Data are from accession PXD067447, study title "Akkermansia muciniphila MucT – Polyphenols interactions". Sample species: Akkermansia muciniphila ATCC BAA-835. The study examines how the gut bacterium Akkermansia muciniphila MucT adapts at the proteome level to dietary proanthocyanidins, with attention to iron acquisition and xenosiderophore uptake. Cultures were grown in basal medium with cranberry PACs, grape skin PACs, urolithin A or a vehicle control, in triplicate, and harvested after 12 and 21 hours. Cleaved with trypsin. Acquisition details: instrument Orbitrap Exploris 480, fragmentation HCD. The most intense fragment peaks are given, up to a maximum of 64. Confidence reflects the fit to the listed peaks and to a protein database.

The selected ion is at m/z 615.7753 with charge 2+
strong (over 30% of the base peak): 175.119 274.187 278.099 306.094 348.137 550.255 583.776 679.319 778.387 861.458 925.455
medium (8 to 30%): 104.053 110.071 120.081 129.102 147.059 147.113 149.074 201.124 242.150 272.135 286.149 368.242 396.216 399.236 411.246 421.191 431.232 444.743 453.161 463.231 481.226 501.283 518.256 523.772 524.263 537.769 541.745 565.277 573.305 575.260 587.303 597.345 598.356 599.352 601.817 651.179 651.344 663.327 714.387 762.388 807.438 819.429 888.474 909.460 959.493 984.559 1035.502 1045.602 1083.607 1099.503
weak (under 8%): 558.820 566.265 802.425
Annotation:
mz,ion
104.05,immonium M
120.08,immonium F
175.12,y1
272.14,y2-H2O
278.10,a2
306.09,b2
421.19,C(pam)FV internal
431.23,y7-CH4SO^2
453.16,b3
463.23,y7^2
518.26,y8-CH4SO^2
541.75,y8-NH3^2
550.26,y8^2
565.28,y4
583.78,p-CH4SO^2
679.32,y5
714.39,y6-CH4SO
778.39,y6
861.46,y7-CH4SO
925.46,y7
1035.50,y8-CH4SO
1099.50,y8
Peptide: MC(pam)FVNKM(ox)DR
Confidence: highly likely, 90%
PTMs: propionamide on C2 and oxidation on M7
Molecular formula: C50H83N15O15S3
Theoretical neutral mass: 1229.5355 Da
Mass error: +0.4 ppm
Bond coverage: 6 of 8
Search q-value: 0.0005
Protein's organism: Akkermansia muciniphila